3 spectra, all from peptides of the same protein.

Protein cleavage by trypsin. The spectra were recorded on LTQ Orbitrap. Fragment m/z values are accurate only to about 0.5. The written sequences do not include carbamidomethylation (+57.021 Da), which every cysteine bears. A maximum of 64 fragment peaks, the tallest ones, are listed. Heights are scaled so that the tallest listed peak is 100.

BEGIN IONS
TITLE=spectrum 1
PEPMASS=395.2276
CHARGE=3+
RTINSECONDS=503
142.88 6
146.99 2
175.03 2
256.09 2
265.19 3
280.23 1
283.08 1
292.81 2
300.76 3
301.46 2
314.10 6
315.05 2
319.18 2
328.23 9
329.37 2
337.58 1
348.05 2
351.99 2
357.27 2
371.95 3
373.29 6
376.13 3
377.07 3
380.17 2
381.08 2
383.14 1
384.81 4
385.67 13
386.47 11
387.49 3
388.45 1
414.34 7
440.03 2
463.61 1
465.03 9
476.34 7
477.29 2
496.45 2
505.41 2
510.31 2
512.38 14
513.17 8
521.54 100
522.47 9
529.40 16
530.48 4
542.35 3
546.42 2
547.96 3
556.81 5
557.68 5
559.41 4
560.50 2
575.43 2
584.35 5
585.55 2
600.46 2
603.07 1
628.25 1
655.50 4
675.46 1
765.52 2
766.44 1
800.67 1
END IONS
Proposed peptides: {"AAIKEAADGPLK": "near certain, 99%"}
What each peak is: y5 at 529.40; y5^2 at 265.19; y6^2 at 300.76; y9^2 at 465.03; y10^2 at 521.54; y11^2 at 556.81; b6 at 584.35; b6^2 at 292.81; b7 at 655.50; b7^2 at 328.23; b8^2 at 385.67; y5-17 or y10-18^2 at 512.38; y5 isotope at 530.48

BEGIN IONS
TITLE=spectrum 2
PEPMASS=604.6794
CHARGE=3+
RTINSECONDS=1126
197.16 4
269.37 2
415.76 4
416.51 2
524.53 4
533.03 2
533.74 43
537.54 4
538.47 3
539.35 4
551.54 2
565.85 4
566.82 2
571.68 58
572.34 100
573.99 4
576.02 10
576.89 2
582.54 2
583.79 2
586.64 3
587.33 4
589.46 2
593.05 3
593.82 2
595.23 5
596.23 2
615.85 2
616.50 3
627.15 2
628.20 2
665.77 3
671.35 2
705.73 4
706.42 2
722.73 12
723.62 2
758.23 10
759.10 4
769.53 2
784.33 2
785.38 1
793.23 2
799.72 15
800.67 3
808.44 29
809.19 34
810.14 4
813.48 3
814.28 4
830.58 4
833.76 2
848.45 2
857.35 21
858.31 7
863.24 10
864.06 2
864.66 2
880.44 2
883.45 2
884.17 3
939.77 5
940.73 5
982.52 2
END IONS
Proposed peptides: {"VPTANVSVVDLTARLEK": "near certain, 99%"}
What each peak is: y7 at 830.58; y10^2 at 572.34; y11^2 at 615.85; y13^2 at 722.73; y14^2 at 758.23; y15^2 at 808.44; y16^2 at 857.35; y16^3 at 571.68; b2 at 197.16; b10 at 982.52; y7-17 at 813.48; y15-18^2 at 799.72

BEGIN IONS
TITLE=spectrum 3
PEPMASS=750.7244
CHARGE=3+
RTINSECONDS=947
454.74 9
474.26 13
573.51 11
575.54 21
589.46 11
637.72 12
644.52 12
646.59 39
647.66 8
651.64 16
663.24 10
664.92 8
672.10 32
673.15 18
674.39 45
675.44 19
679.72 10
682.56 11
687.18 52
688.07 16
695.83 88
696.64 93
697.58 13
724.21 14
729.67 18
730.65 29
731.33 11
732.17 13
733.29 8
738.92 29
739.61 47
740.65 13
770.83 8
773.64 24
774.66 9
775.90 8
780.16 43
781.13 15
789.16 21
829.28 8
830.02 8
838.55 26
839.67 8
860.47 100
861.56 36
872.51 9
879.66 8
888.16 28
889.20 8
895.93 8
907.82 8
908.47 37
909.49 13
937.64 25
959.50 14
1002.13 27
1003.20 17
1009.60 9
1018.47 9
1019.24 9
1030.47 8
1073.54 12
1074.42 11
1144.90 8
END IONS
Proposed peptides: {"LTGM(ox)SM(ox)RVPTANVSVVDLTAR": "near certain, 99%"}
What each peak is: y6 at 674.39; y8 at 860.47; y9 at 959.50; y10 at 1073.54; y13^2 at 672.10; y19^2 at 1018.47; b8 at 908.47; b8^2 at 454.74; b11^2 at 589.46; b12^2 at 646.59; b13^2 at 695.83; b14^2 at 739.61; b15^2 at 789.16; b16^2 at 838.55; b17^2 at 895.93; b15-18^2 at 780.16; y6 isotope at 675.44; y8 isotope at 861.56; b8 isotope at 909.49

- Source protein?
  Glyceraldehyde-3-phosphate dehydrogenase (LEL_03001, A0A168IPQ0, Akanthomyces lecanii).

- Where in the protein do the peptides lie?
  LTGMSMRVPTANVSVVDLTAR (228-248), VPTANVSVVDLTARLEK (235-251), AAIKEAADGPLK (260-271).

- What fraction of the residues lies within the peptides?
  36 of 338 residues covered (11%).